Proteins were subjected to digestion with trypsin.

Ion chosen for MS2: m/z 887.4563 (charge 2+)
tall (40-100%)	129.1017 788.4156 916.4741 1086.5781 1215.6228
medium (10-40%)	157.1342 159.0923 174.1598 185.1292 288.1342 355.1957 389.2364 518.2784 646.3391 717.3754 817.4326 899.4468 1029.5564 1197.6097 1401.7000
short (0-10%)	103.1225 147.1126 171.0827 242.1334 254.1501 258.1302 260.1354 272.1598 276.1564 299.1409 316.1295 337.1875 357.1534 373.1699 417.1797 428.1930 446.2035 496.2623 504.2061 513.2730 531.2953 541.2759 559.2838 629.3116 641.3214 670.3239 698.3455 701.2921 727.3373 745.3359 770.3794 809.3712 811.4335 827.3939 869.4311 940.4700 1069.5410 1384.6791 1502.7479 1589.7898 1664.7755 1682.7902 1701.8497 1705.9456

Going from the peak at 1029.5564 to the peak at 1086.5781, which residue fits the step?
The spacing comes out at 57.0217. That corresponds to glycine (G), residue mass 57.0215.

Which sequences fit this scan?
IASTWEGIQAAQELEK, firm

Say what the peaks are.
y1-H2O at 129.10; y1 at 147.11; a2 at 157.13; immonium W at 159.09; b2 at 185.13; b3-H2O at 254.15; b3 at 272.16; y2 at 276.16; TW internal at 288.13; WE internal at 316.13; b4-H2O at 355.20; y3 at 389.24; TWE internal at 417.18; ASTW internal at 446.20; STWE internal at 504.21; y4 at 518.28; a5 at 531.30; b5-H2O at 541.28; b5 at 559.28; y5-NH3 at 629.31; y5 at 646.34; b6-H2O at 670.32; y6 at 717.38; b7-H2O at 727.34; y7 at 788.42; y8-NH3 at 899.45; y8 at 916.47; y9 at 1029.56; y10-NH3 at 1069.54; y10 at 1086.58; y11-H2O at 1197.61; y11 at 1215.62; y12-NH3 at 1384.68; y12 at 1401.70; y13 at 1502.75; y14 at 1589.79

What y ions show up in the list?
y1, y2, y3, y4, y5, y6, y7, y8, y9, y10, y11, y12, y13 and y14.

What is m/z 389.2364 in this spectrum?
At m/z 389.2364: y3, corresponding to the last 3 residues (LEK), charge 1+.

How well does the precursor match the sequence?
The calculated m/z is 887.4545, so the error is +2.0 ppm.